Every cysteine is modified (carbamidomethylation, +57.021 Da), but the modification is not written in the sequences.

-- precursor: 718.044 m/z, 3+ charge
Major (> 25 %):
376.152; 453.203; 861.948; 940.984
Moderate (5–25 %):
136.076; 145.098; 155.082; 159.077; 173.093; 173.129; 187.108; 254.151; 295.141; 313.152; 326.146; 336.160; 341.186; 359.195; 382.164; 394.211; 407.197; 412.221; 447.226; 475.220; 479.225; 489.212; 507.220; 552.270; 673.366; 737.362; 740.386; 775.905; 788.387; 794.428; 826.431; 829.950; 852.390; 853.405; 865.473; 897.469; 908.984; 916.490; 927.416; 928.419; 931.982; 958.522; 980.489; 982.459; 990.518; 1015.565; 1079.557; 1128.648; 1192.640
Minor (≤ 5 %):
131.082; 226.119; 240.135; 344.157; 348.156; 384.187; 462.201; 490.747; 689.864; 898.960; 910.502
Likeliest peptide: ATVSAATATWLVKDSTGM[+15.9949]LGR
Posterior probability: 99%
Modifications: oxidation on M18 | Cleavages seen: 13 of 20 | Protein's organism: Homo sapiens
Assigned peaks:
- 737.362: y7
- 852.390: y8 +D
- 980.489: y9 +K
- 490.747: y9++
- 1079.557: y10 +V
- 1192.640: y11 +L
- 689.864: y12++ +W
- 740.386: y13++ +T
- 775.905: y14++ +A
- 826.431: y15++ +T
- 861.948: y16++ +A
- 897.469: y17++ +A
- 940.984: y18++ +S
- 990.518: y19++ +V
- 173.093: b2 +AT
- 359.195: b4 +VS
- 673.366: y7-CH4SO
- 788.387: y8-CH4SO
- 916.490: y9-CH4SO
- 1128.648: y11-CH4SO
- 794.428: y15-CH4SO++
- 829.950: y16-CH4SO++
- 865.473: y17-CH4SO++
- 908.984: y18-CH4SO++
- 931.982: y18-H2O++
- 958.522: y19-CH4SO++
- 155.082: b2-H2O
- 254.151: b3-H2O
- 341.186: b4-H2O
- 412.221: b5-H2O
- 145.098: a2
- 131.082: internal SA-CO
- 159.077: internal SA
- 187.108: internal VS

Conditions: The sample analysed here came from Homo sapiens. Digestion was done with trypsin. The method of fragmentation was HCD.